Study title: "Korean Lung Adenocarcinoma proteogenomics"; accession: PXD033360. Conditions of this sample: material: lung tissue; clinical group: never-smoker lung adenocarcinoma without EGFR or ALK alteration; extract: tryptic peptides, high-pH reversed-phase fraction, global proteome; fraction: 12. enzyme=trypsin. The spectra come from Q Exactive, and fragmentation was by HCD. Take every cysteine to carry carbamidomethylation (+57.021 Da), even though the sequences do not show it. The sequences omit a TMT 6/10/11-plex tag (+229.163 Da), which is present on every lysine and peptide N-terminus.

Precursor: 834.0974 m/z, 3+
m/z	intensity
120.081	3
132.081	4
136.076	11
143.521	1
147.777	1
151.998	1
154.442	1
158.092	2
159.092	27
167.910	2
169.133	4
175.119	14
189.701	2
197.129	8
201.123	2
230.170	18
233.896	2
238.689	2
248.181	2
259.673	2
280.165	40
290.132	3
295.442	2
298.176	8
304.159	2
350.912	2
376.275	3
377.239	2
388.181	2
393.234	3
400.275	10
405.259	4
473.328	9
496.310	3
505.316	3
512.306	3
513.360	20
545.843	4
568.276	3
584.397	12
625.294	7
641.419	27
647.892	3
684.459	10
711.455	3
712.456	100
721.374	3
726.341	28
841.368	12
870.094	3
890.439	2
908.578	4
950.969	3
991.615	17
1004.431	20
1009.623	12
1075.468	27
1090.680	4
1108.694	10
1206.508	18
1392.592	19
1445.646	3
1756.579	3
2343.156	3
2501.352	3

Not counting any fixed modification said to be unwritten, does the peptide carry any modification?
Modifications to report: none.

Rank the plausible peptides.
* VAIAGAPVTVWMAYDTGYTER: 99%

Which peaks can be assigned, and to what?
712.456 b6; 280.165 internal PVT-H2O; 726.341 y6; 1075.468 y9; 641.419 b5; 159.092 W immonium; 1004.431 y8; 513.360 b3; 1392.592 y11; 230.170 cleaved tag; 1206.508 y10; 991.615 b9-H2O; 175.119 y1; 1009.623 b9; 841.368 y7; 584.397 b4; 136.076 Y immonium; 400.275 b2; 1108.694 b10; 684.459 a6; 298.176 internal PVT; 197.129 internal PV; 625.294 y5; 1090.680 b10-H2O; 169.133 internal PV-CO; 908.578 b8; 568.276 y4; 201.123 internal VT; 388.181 y3-NH3; 304.159 y2; 158.092 y1-NH3

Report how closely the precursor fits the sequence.
The expected m/z is 834.0963, making the error +1.3 ppm.